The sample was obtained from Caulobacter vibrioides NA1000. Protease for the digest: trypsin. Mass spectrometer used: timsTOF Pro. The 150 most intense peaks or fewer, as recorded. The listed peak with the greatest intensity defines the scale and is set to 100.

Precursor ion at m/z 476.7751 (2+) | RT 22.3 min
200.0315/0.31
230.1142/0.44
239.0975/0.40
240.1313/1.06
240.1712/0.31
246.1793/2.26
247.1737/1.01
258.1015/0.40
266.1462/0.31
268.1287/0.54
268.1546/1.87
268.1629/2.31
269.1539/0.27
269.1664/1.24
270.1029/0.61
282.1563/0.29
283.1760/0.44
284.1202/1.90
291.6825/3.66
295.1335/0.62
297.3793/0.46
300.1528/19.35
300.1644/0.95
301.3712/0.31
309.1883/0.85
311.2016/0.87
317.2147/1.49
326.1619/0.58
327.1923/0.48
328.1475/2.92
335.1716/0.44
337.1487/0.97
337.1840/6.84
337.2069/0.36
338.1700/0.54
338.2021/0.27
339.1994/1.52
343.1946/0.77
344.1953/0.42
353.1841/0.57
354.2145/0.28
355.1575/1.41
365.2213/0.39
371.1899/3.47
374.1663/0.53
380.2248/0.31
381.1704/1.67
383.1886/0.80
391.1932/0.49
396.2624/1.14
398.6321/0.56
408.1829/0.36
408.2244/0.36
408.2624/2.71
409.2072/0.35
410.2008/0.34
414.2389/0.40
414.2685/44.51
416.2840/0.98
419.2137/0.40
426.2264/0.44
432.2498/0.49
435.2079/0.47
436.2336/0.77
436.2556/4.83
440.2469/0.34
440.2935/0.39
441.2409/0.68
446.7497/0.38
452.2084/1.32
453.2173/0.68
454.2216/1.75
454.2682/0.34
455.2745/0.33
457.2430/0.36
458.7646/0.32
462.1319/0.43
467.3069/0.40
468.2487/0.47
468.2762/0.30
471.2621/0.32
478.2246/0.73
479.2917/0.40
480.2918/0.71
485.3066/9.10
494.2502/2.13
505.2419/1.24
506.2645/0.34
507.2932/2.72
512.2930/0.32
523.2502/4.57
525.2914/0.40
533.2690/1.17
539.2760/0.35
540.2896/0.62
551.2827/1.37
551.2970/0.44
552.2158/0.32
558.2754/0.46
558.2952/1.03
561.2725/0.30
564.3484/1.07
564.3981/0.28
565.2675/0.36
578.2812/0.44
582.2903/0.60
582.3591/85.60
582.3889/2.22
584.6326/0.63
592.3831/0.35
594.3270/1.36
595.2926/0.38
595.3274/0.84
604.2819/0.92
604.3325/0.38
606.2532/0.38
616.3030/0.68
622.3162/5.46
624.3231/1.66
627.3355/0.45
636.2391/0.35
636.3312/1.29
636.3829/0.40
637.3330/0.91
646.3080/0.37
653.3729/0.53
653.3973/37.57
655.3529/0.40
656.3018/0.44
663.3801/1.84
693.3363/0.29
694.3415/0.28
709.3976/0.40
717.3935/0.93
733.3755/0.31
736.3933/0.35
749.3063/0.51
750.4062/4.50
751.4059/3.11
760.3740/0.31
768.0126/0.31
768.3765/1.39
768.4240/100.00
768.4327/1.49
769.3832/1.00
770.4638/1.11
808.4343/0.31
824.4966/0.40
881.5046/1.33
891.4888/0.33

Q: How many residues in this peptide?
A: Residue count: 10.

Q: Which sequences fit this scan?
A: AIDAPAPAVK (confidence 99%)

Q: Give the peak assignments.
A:
246.18: y2
317.21: y3
414.27: y4
485.31: y5
582.36: y6
291.68: y6++
653.40: y7
768.42: y8
881.50: y9
300.15: b3
371.19: b4
468.25: b5
539.28: b6
636.33: b7
468.28: y5-NH3
750.41: y8-H2O
432.25: y9-H2O++
353.18: b4-H2O
343.19: a4
440.25: a5
240.13: int. APA
266.15: int. PAP
268.16: int. PAV
284.12: int. DAP
337.18: int. APAP
339.20: int. APAV
355.16: int. DAPA
436.26: int. PAPAV
637.33: b7 iso1
751.41: y8-H2O iso1

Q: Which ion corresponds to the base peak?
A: m/z: 768.4240 | Ion: y8 | Description: the last 8 residues (DAPAPAVK), charge 1+

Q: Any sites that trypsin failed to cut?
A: No missed sites.

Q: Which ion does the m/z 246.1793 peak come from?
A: The m/z 246.1793 peak is y2, meaning the last 2 residues (VK), charge 1+.

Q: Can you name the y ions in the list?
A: y2, y3, y4, y5, y6, y7, y8 and y9.